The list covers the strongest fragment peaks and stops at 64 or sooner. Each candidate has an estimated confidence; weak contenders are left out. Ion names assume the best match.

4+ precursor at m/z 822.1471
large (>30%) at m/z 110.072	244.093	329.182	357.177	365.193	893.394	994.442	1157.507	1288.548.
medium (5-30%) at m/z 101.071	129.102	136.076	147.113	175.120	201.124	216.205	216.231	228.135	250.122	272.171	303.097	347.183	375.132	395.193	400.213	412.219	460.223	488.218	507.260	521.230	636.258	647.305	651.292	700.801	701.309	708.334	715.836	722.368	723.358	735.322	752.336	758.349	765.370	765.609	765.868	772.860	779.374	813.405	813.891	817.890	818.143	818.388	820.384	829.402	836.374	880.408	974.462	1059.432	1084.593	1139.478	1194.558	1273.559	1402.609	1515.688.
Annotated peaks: {"101.071": "imm. Q", "110.072": "imm. H", "129.102": "y1-H2O", "136.076": "imm. Y", "147.113": "y1", "228.135": "b2", "250.122": "y2", "329.182": "TLN internal", "347.183": "b3-H2O", "365.193": "b3", "400.213": "b7++", "507.260": "b9++", "715.836": "b13++", "758.349": "y12++", "765.370": "y26++++", "772.860": "b14++", "817.890": "precursor-NH3++++", "818.143": "precursor-NH3++++ iso1", "818.388": "precursor-NH3++++ iso2", "829.402": "b15++", "974.462": "y25+++", "1059.432": "y8", "1273.559": "y10", "1402.609": "y11", "1515.688": "y12"}
Call: LNHPVTHVDQSSDNIIIETLNHEHYECK
Reliability: confident
Could also be: none close
Mods: none
Formula: C141H217N41O48S
Theoretical neutral mass: 3284.5520 Da
Share of listed intensity explained: 31%
Bonds covered: 13 of 27
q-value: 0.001
Protein: Amine oxidase [flavin-containing] A (MAOA, P21397)
Order taken from the database: L1-N2, P4-H7, V8-D9, Q10-D13, T19-L20, N21-E26

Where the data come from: Source species: Homo sapiens. The sample: material: brain tissue; clinical group: idiopathic Parkinson's disease. Protease: trypsin. Instrument used: Q Exactive HF. Fragmentation used: HCD.